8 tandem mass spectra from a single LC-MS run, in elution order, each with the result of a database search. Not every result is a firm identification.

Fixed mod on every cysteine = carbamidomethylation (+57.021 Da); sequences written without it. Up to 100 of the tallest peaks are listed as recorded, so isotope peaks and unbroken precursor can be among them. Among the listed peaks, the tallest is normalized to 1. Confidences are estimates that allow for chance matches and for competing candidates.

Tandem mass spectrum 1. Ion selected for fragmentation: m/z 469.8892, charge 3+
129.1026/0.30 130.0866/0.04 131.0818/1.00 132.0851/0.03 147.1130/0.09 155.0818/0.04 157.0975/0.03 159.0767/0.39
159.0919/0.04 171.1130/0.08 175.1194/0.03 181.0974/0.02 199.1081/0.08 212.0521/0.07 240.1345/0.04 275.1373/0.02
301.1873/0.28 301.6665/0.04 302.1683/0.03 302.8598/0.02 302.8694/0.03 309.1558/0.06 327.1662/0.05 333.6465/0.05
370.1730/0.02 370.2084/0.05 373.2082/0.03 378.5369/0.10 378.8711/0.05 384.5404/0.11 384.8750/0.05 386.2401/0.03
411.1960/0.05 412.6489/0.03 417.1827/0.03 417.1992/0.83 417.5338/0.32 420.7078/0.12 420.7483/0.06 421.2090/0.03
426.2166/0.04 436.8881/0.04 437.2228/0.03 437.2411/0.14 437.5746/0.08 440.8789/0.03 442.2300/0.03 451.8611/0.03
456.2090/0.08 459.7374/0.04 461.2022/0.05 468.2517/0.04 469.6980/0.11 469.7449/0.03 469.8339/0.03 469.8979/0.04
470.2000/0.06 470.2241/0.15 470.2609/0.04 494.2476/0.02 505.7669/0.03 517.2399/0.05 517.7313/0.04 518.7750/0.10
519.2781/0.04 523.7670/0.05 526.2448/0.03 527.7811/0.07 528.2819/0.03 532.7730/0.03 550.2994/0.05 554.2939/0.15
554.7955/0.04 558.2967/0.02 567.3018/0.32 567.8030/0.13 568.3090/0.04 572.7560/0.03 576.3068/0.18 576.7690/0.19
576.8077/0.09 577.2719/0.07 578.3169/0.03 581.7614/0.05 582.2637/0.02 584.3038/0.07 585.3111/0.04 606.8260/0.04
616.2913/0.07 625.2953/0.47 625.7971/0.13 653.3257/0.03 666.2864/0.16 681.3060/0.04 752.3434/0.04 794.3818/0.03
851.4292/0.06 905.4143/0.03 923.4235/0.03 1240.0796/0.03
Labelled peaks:
y1	147.1130
y3	301.1873
y6	666.2864
y6²⁺	333.6465
y7	794.3818
y8	923.4235
y9²⁺	526.2448
y10²⁺	576.7690
y11²⁺	625.2953
y11³⁺	417.1992
y12³⁺	440.8789
b2	159.0767
y1-H2O	129.1026
y1-NH3	130.0866
y4-H3PO4	370.2084
y8-H2O	905.4143
y9-H2O²⁺	517.2399
y9-NH3²⁺	517.7313
y10-H3PO4²⁺	527.7811
y11-H3PO4²⁺	576.3068
y11-H2O²⁺	616.2913
a2	131.0818
int(PG)	155.0818
int(PT-CO)	171.1130
int(PT-H2O)	181.0974
int(PT)	199.1081
int(PTQ-H2O)	309.1558
int(PTQ)	327.1662
int(PTQE)	456.2090
int(PTQEK)	584.3038
a2 iso1	132.0851
y11³⁺ iso1	417.5338
y10-H3PO4²⁺ iso1	528.2819
y11-H3PO4²⁺ iso1	576.8077
y10²⁺ iso1	577.2719
int(PTQEK) iso1	585.3111
y11²⁺ iso1	625.7971
Possible peptides: {"SAPTQEKPTS[+79.9663]PGK": "fairly confident, 95%", "SAPTQEKPT[+79.9663]SPGK": "doubtful, 5%"}
The doubt is over which residue is modified.
Modified residues: phosphorylation on S10 | Cleavages seen: 9 of 12 | Protein's organism: Homo sapiens

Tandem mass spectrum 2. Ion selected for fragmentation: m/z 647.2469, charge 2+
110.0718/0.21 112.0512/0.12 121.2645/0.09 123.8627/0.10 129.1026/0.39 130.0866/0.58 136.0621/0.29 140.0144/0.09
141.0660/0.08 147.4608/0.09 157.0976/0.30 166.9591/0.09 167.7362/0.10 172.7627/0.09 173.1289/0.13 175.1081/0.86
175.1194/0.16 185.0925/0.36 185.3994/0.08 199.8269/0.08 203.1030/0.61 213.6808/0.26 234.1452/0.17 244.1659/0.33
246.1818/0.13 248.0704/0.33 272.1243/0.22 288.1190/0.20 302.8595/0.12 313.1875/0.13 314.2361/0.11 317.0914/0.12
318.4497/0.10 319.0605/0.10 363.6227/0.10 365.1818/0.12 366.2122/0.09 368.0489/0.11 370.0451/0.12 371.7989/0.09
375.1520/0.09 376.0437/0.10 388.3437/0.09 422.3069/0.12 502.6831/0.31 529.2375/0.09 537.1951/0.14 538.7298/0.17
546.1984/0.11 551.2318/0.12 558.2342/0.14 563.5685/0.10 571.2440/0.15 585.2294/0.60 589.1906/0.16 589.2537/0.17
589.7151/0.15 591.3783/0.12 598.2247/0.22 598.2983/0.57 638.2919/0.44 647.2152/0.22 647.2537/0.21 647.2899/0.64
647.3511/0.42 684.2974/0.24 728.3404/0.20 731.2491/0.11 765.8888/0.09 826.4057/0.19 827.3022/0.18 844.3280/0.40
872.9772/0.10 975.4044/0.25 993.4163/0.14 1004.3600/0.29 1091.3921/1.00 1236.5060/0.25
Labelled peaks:
y2	244.1659
y5	585.2294
y6	684.2974
y7	844.3280
y8	1004.3600
y8²⁺	502.6831
y9	1091.3921
y9²⁺	546.1984
b2	203.1030
y1-H2O	129.1026
y1-NH3	130.0866
y3-H3PO4	313.1875
y7-NH3	827.3022
y9-H3PO4	993.4163
y9-H2O²⁺	537.1951
b2-H2O	185.0925
b3-H2O	272.1243
a2	175.1081
int(SC)	248.0704
Possible peptides: {"TTSCCVSSS[+79.9663]PK": "fairly confident, 95%"}
Modified residues: phosphorylation on S9 | Cleavages seen: 6 of 10 | Protein's organism: Homo sapiens

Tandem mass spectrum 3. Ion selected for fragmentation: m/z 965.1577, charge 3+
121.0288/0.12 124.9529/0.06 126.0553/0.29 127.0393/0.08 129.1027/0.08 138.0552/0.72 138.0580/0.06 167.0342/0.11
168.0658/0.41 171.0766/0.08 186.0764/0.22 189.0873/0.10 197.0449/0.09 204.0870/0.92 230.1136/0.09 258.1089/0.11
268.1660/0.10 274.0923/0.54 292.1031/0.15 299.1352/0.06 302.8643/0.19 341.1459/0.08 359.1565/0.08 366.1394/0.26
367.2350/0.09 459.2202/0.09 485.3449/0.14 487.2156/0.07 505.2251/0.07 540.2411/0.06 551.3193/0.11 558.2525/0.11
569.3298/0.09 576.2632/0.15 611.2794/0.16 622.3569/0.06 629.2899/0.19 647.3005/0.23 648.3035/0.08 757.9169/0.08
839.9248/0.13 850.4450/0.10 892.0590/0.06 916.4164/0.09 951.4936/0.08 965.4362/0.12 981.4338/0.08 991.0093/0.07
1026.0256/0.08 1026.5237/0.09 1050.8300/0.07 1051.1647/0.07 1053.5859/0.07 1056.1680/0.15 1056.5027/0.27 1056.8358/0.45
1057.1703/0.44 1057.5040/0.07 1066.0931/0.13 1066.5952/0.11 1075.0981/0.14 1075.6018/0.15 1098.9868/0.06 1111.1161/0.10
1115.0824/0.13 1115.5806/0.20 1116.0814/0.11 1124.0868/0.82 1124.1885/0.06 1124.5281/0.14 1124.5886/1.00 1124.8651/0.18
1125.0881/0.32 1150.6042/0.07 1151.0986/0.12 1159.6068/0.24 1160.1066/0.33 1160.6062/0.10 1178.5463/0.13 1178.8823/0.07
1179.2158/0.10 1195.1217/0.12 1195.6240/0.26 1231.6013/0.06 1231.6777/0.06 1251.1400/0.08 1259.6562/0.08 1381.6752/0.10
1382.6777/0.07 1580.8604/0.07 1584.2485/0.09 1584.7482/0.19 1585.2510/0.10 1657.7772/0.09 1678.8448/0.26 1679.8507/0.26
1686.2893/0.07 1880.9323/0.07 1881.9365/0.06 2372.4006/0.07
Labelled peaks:
y4	485.3449
y7	850.4450
y8	951.4936
y13	1381.6752
y16	1678.8448
y16²⁺	839.9248
y18	1880.9323
y20²⁺	1026.0256
y22²⁺	1124.0868
y23²⁺	1159.6068
y24²⁺	1195.1217
b2	189.0873
b5	505.2251
b6	576.2632
b7	647.3005
y1-H2O	129.1027
y16-H3PO4	1580.8604
y22-H3PO4²⁺	1075.0981
y22-H2O²⁺	1115.0824
y22-NH3²⁺	1115.5806
y23-NH3²⁺	1151.0986
b2-H2O	171.0766
b3-H2O	258.1089
b4-H2O	359.1565
b5-H2O	487.2156
b6-H2O	558.2525
b7-H2O	629.2899
int(APV)	268.1660
int(PVAV)	367.2350
int(PVAVTT)	569.3298
b7 iso1	648.3035
y20²⁺ iso1	1026.5237
y22-H3PO4²⁺ iso1	1075.6018
y22-NH3²⁺ iso1	1116.0814
y22²⁺ iso1	1124.5886
y22²⁺ iso2	1125.0881
y23²⁺ iso1	1160.1066
y23²⁺ iso2	1160.6062
y24²⁺ iso1	1195.6240
y13 iso1	1382.6777
y16 iso1	1679.8507
y18 iso1	1881.9365
Possible peptides: {"TSSTQAAPVAVTTPTVSSGQATPTS[+79.9663]PIKK": "fairly confident, 85%", "TSSTQAAPVAVTTPTVSSGQATPT[+79.9663]SPIKK": "doubtful, 5%"}
The doubt is over which residue is modified.
Modified residues: phosphorylation on S25 | Cleavages seen: 11 of 28 | Protein's organism: Homo sapiens

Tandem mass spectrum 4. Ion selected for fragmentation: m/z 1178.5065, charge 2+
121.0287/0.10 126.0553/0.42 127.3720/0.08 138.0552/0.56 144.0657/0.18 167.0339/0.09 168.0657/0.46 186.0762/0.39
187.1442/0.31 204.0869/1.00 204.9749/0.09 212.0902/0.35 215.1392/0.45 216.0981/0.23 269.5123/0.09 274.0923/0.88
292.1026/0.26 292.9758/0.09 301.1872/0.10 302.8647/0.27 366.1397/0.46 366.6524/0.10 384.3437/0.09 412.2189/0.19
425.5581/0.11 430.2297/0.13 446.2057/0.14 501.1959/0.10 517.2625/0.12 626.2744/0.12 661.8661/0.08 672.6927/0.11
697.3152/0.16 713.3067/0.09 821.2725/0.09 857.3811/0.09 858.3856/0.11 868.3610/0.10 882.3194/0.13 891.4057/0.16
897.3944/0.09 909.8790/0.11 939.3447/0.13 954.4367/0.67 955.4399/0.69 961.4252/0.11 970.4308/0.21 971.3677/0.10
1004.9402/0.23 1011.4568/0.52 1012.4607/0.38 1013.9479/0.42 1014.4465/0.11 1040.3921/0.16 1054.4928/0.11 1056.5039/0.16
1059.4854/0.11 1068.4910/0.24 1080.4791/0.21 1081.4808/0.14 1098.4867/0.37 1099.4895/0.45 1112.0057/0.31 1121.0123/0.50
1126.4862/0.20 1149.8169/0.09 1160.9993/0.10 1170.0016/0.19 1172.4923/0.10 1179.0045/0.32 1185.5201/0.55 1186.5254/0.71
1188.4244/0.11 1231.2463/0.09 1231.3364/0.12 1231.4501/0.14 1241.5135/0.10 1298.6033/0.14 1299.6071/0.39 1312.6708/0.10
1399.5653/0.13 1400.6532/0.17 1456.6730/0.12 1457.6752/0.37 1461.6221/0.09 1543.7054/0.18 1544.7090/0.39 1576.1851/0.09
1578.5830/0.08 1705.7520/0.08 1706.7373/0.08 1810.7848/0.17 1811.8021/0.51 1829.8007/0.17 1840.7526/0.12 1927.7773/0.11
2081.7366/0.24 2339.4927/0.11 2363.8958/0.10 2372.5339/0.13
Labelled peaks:
y8	857.3811
y9	954.4367
y10	1011.4568
y11	1098.4867
y12	1185.5201
y13	1298.6033
y15	1456.6730
y16	1543.7054
b2	215.1392
b4	430.2297
b5	517.2625
y11-H2O	1080.4791
b4-H2O	412.2189
b8-H2O	882.3194
b9-H2O	939.3447
b10-H2O	1040.3921
a2	187.1442
y9 iso1	955.4399
y10 iso1	1012.4607
y11-H2O iso1	1081.4808
y11 iso1	1099.4895
y12 iso1	1186.5254
Possible peptides: {"TLSQSS[+79.9663]ESGTLSSGPPGHTMEVS": "leaning, 80%", "TLSQS[+79.9663]SESGTLSSGPPGHTMEVS": "doubtful, 15%"}
The doubt is over which residue is modified.
Protein's organism: Homo sapiens

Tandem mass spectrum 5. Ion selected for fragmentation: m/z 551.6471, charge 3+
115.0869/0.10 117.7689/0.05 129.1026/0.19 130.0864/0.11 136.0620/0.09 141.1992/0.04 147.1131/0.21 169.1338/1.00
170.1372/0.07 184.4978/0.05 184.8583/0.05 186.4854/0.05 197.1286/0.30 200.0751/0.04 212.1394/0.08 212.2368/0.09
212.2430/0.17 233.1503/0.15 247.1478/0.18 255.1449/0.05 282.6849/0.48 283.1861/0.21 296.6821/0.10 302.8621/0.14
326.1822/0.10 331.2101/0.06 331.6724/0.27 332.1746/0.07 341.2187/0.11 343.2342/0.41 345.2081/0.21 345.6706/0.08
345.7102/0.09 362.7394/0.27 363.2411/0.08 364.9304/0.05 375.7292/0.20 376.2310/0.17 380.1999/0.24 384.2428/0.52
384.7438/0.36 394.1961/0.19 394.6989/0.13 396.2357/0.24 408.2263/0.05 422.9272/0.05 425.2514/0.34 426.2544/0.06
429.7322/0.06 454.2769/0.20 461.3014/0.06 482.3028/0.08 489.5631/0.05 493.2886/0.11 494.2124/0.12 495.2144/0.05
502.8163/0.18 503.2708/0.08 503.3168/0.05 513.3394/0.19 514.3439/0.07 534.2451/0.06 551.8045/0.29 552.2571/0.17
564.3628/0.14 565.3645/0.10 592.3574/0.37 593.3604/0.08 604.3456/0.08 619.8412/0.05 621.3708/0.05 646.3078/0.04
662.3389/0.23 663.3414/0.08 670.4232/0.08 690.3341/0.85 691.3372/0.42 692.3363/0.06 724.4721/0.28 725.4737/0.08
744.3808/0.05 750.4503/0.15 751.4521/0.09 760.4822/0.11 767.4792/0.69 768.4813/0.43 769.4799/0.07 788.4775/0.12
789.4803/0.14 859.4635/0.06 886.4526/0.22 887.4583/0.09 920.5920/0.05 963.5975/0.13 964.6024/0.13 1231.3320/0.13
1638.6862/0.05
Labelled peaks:
y1	147.1131
y3	343.2342
y5	513.3394
b4	494.2124
b6	690.3341
b6²⁺	345.6706
b7²⁺	394.1961
b8	886.4526
y1-H2O	129.1026
y1-NH3	130.0864
b4-H3PO4	396.2357
b5-H3PO4	493.2886
b5-H3PO4²⁺	247.1478
b6-H3PO4	592.3574
b6-H3PO4²⁺	296.6821
b7-H3PO4²⁺	345.2081
b8-H3PO4	788.4775
a6	662.3389
int(RLS[+79.9663]P)	534.2451
b7-H3PO4²⁺ iso1	345.7102
b7²⁺ iso1	394.6989
b4 iso1	495.2144
y5 iso1	514.3439
b6-H3PO4 iso1	593.3604
a6 iso1	663.3414
b6 iso1	691.3372
b6 iso2	692.3363
b8-H3PO4 iso1	789.4803
b8 iso1	887.4583
Possible peptides: {"GRLS[+79.9663]PVPVPRAVPVK picked at isotope +1": "fairly confident, 90%"}
Modified residues: phosphorylation on S4 | Cleavages seen: 7 of 14 | Protein's organism: Homo sapiens

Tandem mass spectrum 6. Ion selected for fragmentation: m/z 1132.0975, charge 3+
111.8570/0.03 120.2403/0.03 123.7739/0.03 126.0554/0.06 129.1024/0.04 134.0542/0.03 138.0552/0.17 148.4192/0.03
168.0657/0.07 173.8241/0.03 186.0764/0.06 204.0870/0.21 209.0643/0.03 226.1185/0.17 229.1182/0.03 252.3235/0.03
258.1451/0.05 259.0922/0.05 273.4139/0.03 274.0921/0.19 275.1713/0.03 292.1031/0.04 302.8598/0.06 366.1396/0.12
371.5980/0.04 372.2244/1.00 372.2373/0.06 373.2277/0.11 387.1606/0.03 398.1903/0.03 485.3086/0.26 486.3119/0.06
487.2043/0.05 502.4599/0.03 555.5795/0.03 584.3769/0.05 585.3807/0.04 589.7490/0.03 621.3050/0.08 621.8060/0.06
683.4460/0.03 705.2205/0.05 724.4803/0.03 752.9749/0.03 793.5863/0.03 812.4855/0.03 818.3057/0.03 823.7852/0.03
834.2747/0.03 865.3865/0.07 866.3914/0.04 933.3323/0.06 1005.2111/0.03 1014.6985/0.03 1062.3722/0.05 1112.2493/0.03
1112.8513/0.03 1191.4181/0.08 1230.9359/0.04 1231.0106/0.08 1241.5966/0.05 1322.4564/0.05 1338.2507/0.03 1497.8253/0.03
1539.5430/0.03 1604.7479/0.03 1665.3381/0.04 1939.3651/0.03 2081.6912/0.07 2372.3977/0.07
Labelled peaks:
y2	275.1713
y3	372.2244
y4	485.3086
y5	584.3769
y6	683.4460
y7	812.4855
b2	229.1182
b4	487.2043
b7	818.3057
b8	933.3323
b9	1062.3722
b10	1191.4181
b11	1322.4564
y1-H2O	129.1024
y2-NH3	258.1451
int(PQ)	226.1185
int(EE)	259.0922
y3 iso1	373.2277
y4 iso1	486.3119
y5 iso1	585.3807
Possible peptides: {"EVEEDSEDEEMSEDEEDDSS[+79.9663]GEEVVIPQK picked at isotope +1": "tentative, 45%", "EVEEDSEDEEMSEDEEDDS[+79.9663]SGEEVVIPQK picked at isotope +1": "doubtful, 35%", "EVEEDSEDEEMS[+79.9663]EDEEDDSSGEEVVIPQK picked at isotope +1": "doubtful, 5%"}
The doubt is over which residue is modified.
Protein's organism: Homo sapiens

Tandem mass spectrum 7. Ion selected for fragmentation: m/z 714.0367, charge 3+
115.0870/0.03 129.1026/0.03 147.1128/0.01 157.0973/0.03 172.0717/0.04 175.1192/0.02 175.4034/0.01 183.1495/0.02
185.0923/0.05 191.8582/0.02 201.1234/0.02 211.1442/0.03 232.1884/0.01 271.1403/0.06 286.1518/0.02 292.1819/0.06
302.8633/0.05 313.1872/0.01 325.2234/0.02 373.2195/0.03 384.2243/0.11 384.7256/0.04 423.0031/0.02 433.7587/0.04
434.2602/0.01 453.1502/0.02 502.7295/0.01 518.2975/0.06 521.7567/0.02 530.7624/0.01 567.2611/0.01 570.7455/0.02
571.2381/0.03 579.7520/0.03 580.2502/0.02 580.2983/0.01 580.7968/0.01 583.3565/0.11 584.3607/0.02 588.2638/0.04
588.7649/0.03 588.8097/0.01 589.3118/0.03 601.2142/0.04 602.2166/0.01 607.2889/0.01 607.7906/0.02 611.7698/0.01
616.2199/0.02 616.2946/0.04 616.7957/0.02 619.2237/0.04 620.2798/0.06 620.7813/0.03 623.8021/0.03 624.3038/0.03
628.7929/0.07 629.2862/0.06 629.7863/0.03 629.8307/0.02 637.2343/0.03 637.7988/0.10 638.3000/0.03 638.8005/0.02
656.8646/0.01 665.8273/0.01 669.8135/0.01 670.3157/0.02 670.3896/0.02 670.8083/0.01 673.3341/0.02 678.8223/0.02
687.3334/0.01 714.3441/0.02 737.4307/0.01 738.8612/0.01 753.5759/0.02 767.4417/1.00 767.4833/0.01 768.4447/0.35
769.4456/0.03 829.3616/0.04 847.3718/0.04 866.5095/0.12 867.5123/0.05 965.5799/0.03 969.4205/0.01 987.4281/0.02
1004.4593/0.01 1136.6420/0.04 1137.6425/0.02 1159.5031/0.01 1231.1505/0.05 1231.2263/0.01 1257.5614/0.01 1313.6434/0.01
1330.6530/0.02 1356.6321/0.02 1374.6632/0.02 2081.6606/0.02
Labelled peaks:
y1	175.1192
y3	373.2195
y5	583.3565
y5²⁺	292.1819
y6	670.3896
y7	767.4417
y7²⁺	384.2243
y8	866.5095
y8²⁺	433.7587
y9	965.5799
b2	286.1518
b3	453.1502
b5	637.2343
b7	847.3718
b10²⁺	588.2638
b11²⁺	637.7988
b12²⁺	687.3334
b5-H2O	619.2237
b7-H2O	829.3616
b10-NH3²⁺	579.7520
b11-NH3	1257.5614
b11-H3PO4²⁺	588.8097
b11-H2O²⁺	628.7929
b11-NH3²⁺	629.2862
b12-NH3	1356.6321
b12-NH3²⁺	678.8223
int(PS-CO)	157.0973
int(PL-CO)	183.1495
int(PS)	185.0923
int(PL)	211.1442
y7²⁺ iso1	384.7256
y8²⁺ iso1	434.2602
b10-NH3²⁺ iso1	580.2502
y5 iso1	584.3607
b10²⁺ iso1	588.7649
b11-NH3²⁺ iso1	629.7863
b11²⁺ iso1	638.3000
b11²⁺ iso2	638.8005
y7 iso1	768.4447
y7 iso2	769.4456
y8 iso1	867.5123
Possible peptides: {"ERS[+79.9663]PSPLRGN[+0.9840]VVPSPLPTR": "fairly confident, 90%"}
Modified residues: phosphorylation on S3 and deamidation on N10 | Cleavages seen: 11 of 18 | Protein's organism: Homo sapiens

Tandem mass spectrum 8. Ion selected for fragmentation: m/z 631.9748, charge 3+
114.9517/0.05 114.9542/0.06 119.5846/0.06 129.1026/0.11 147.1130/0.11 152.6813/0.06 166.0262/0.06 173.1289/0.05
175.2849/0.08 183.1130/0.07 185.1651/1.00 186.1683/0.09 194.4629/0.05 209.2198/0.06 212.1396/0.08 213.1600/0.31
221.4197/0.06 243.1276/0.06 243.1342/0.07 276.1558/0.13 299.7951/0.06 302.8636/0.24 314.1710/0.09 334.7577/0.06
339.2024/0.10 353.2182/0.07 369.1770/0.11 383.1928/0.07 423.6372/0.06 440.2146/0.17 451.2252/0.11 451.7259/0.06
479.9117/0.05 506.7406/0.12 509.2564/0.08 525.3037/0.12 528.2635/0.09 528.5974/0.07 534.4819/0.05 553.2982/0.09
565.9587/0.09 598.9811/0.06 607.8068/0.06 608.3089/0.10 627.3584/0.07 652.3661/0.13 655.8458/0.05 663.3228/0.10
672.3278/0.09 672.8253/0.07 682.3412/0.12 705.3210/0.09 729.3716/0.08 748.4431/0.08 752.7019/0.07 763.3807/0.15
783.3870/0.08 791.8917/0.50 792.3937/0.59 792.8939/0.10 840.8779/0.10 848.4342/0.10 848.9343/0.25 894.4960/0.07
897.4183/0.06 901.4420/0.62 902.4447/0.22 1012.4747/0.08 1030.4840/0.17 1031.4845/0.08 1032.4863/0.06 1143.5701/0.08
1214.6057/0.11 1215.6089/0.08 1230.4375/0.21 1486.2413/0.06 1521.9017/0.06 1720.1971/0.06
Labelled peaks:
y1	147.1130
y2	276.1558
y5	705.3210
y7	901.4420
y7²⁺	451.2252
y8	1030.4840
y9	1143.5701
y10	1214.6057
y10²⁺	607.8068
y11²⁺	672.3278
y14²⁺	840.8779
y15²⁺	897.4183
b2	213.1600
b12²⁺	663.3228
y1-H2O	129.1026
y8-H2O	1012.4747
y8-H2O²⁺	506.7406
y13-H3PO4²⁺	763.3807
y14-H3PO4²⁺	791.8917
y15-H3PO4²⁺	848.4342
b4-H3PO4	339.2024
b7-H3PO4	652.3661
b9-H3PO4	894.4960
a2	185.1651
prec-H3PO4³⁺	598.9811
int(LE)	243.1342
int(LEA)	314.1710
a2 iso1	186.1683
y7²⁺ iso1	451.7259
y10²⁺ iso1	608.3089
y11²⁺ iso1	672.8253
y14-H3PO4²⁺ iso1	792.3937
y14-H3PO4²⁺ iso2	792.8939
y15-H3PO4²⁺ iso1	848.9343
y7 iso1	902.4447
y8 iso1	1031.4845
y8 iso2	1032.4863
y10 iso1	1215.6089
Possible peptides: {"VLGS[+79.9663]LEALEPVHYEEK picked at isotope +1": "confident, 99%"}
Modified residues: phosphorylation on S4 | Cleavages seen: 11 of 15 | Protein's organism: Homo sapiens

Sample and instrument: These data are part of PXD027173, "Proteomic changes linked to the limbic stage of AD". Sample species: Homo sapiens. Recorded for this sample: material: brain tissue, entorhinal cortex; clinical group: Alzheimer's disease (Braak stage III-IV); extract: Fe(III)-IMAC phosphopeptide enrichment. The peptides result from digestion with trypsin. Spectra were recorded on Q Exactive HF using HCD fragmentation.